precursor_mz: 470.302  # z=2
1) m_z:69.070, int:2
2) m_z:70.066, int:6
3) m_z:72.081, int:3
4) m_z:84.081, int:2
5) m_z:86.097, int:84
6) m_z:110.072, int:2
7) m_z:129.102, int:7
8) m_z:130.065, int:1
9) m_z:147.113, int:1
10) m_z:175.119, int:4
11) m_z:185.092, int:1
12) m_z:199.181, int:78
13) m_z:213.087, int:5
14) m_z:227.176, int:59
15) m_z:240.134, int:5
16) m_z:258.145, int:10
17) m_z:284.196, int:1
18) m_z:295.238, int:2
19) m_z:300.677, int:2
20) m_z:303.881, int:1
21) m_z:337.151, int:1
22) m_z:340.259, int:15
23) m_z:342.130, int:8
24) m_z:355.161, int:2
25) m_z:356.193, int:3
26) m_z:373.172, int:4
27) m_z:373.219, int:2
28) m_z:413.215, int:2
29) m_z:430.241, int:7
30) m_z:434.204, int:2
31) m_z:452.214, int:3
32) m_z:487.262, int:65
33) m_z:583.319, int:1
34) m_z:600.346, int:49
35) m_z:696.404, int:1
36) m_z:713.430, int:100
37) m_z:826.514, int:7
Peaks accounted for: 175.119 [y1+] | 373.219 [y3+] | 430.241 [y4+] | 487.262 [y5+] | 600.346 [y6+] | 300.677 [y6++] | 713.430 [y7+] | 826.514 [y8+] | 227.176 [b2+] | 340.259 [b3+] | 356.193 [y3-NH3+] | 413.215 [y4-NH3+] | 583.319 [y6-NH3+] | 696.404 [y7-NH3+] | 199.181 [a2+] | 284.196 [int(LIG)] | 70.066 [immonium P] | 86.097 [immonium L/I]
Likeliest peptide: IILIGGPTR
Chance of being right: 99%
Competing matches: none
Chemical formula: C43H78N12O11
Calculated mass: 938.5913 Da
Bonds covered: 7 of 8
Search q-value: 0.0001
Organism: Nitrososphaera viennensis
Residues the ladder does not order: P7-T8

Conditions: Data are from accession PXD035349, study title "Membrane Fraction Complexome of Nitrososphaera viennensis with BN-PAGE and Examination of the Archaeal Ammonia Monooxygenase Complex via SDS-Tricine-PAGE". Sample organism: Nitrososphaera viennensis EN76. Sample details: strain: EN76; material: membrane fraction; medium: freshwater medium with ammonium chloride and pyruvate; setting: continuous bioreactor culture; extract: n-dodecyl-beta-D-maltoside solubilised membrane proteins, gel bands. The protease used was trypsin. MS/MS acquired on Q Exactive HF. Peaks come from MaxQuant's processed lists, in which most multiply charged fragments are given as 1+.